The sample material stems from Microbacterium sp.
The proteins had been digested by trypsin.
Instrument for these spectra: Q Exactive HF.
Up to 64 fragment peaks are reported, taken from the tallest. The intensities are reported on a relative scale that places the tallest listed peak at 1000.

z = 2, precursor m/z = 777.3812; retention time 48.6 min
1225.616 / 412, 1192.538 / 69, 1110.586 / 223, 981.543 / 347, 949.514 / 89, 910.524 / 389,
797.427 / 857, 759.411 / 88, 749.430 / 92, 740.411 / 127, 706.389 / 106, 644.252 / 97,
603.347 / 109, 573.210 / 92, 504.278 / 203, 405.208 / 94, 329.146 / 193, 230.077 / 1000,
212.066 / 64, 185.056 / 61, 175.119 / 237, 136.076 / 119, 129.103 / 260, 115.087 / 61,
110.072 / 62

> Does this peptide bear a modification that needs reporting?
No, nothing to report.

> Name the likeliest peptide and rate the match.
DNVDEAIGHVVTER [almost certain]

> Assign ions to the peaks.
immonium H = 110.072, y1 = 175.119, b2-18 = 212.066, b2 = 230.077, b3 = 329.146, y3 = 405.208, y4 = 504.278, b5 = 573.210, y5 = 603.347, b6 = 644.252, y6 = 740.411, y7 = 797.427, y9 = 981.543, y10 = 1110.586, y11 = 1225.616

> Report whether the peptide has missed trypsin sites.
None present.

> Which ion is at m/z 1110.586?
The annotation at m/z 1110.586 is y10, which stands for the last 10 residues (EAIGHVVTER), charge 1+.

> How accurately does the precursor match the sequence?
m/z (calc) = 777.3814; error = -0.2 ppm.